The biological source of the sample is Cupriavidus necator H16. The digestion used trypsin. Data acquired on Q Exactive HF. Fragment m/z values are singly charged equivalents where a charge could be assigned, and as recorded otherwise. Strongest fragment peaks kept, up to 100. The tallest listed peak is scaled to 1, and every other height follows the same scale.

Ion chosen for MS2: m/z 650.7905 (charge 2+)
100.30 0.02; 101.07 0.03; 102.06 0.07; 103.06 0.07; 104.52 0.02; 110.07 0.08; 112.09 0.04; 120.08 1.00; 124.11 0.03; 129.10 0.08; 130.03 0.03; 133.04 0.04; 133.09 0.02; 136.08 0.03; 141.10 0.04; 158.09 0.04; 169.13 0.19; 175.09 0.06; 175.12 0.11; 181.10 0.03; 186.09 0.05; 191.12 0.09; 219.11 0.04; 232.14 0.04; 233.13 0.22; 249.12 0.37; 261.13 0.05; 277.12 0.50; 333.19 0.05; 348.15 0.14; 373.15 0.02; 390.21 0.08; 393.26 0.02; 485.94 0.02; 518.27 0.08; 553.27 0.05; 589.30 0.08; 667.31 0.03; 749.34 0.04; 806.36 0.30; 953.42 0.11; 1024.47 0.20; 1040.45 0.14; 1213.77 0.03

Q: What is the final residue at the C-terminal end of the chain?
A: Arginine, written R.

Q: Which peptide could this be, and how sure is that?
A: FEAFGC(cam)AGQASR (near certain)

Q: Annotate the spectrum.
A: 101.07 is immonium Q, 102.06 is immonium E, 112.09 is immonium R-NH3, 120.08 is immonium F, 133.04 is immonium C(cam), 158.09 is y1-NH3, 175.12 is y1, 191.12 is int AF-CO, 219.11 is int AF, 249.12 is a2, 277.12 is b2, 333.19 is y3, 348.15 is b3, 518.27 is y5, 589.30 is y6, 749.34 is y7, 806.36 is y8, 953.42 is y9, 1024.47 is y10

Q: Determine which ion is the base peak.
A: You are looking at immonium F at m/z 120.08, which corresponds to the immonium ion of phenylalanine.

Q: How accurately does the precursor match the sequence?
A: Since the calculated m/z is 650.7906, the error works out to -0.1 ppm.

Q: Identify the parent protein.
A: Fructose-bisphosphate aldolase, chromosomal (cbbAC, Q59100), residues 320 to 331.

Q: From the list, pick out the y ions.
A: y1, y3, y5, y6, y7, y8, y9 and y10.